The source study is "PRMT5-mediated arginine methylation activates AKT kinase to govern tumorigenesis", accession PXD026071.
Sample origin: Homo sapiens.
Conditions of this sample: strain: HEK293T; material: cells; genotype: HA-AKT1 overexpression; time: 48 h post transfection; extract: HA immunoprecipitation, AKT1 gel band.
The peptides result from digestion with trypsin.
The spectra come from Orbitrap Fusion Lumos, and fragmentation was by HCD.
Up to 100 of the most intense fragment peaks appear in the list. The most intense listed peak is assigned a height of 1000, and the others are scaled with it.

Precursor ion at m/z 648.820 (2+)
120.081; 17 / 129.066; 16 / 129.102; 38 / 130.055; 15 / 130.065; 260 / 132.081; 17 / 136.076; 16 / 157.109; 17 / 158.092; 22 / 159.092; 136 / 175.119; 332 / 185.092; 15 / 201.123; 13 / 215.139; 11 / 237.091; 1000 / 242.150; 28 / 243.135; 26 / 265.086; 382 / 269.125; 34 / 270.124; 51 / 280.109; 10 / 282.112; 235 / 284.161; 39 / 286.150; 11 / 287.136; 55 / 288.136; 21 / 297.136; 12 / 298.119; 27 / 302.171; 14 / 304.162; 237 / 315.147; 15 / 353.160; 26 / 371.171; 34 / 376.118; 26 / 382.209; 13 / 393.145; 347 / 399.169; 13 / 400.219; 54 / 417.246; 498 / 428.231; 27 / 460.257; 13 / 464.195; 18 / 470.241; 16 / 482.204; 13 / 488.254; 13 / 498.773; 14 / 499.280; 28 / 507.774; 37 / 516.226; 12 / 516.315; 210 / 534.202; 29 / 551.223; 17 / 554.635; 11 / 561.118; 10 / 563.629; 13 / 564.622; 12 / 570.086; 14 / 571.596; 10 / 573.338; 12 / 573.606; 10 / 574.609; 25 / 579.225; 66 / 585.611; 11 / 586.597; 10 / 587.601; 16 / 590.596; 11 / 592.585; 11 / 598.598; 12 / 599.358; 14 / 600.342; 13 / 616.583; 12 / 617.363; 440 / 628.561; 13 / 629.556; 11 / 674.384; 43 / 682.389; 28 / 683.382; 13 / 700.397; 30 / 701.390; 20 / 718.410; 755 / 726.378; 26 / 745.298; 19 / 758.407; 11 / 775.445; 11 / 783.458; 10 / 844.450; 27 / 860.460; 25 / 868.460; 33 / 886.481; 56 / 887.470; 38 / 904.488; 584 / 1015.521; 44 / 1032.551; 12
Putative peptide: C[+47.9847]LQWTTVIER, 85%; something else, 15%
PTMs: trioxidation on C1; Molecular formula: C55H89N15O19S; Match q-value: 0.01
Peak identities: 157.11 = y1-H2O+; 158.09 = y1-NH3+; 159.09 = imm. W; 175.12 = y1+; 201.12 = internal TV; 215.14 = internal IE-CO; 237.09 = a2+; 242.15 = internal LQ; 243.14 = internal IE; 265.09 = b2+; 270.12 = internal WT-H2O; 284.16 = internal TTV-H2O; 286.15 = y2-H2O+; 287.14 = y2-NH3+; 288.14 = internal WT; 302.17 = internal TTV; 304.16 = y2+; 315.15 = internal QW; 376.12 = b3-NH3+; 393.15 = b3+; 400.22 = y3-NH3+; 417.25 = y3+; 428.23 = internal LQW; 488.25 = internal WTTV; 507.77 = y8-H2O++; 516.32 = y4+; 579.23 = b4+; 599.36 = y5-H2O+; 600.34 = y5-NH3+; 617.36 = y5+; 700.40 = y6-H2O+; 701.39 = y6-NH3+; 718.41 = y6+; 886.48 = y7-H2O+; 887.47 = y7-NH3+; 904.49 = y7+; 1015.52 = y8-NH3+; 1032.55 = y8+